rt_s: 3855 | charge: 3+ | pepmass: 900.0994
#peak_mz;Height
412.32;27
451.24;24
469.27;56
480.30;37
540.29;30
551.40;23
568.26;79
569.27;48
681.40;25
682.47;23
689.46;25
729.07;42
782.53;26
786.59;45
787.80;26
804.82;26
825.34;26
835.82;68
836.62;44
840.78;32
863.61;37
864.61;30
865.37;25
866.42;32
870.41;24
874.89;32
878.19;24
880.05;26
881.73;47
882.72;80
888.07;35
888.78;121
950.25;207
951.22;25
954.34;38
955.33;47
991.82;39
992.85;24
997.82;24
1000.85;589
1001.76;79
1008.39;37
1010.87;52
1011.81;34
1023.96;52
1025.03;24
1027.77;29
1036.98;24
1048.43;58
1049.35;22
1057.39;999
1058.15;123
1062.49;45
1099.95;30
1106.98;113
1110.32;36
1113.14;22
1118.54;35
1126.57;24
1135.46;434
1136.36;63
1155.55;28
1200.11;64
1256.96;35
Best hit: EGNEGVLTVEVDAETFKTALDDAFK (secure, 99%)
Calculated monoisotopic mass: 2697.3021 Da
Bonds covered: 7 of 24
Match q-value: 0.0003
From protein: Trigger factor (tig, P80698)
Neutral mass: 2697.276 Da
Order not fixed by the main ion series: E1-E4, V9-T15, F16-D21, D22-K25
Assigned peaks:
mz,ion
480.30,y4
568.26,b6-H2O
950.25,y17++
1000.85,y18++
1057.39,y19++
1106.98,y20++
1135.46,y21++
1155.55,y10

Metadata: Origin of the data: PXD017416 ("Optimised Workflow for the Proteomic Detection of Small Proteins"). The sample material stems from Bacillus subtilis subsp. subtilis str. 168. Experimental condition: strain: 168 trp+; material: cells (intracellular proteins); extract: Arg-C digest; method: LTQ Orbitrap Elite, CID. Ion dissociation was performed by CID. Low-resolution MS/MS; allow 0.5 m/z on fragment masses.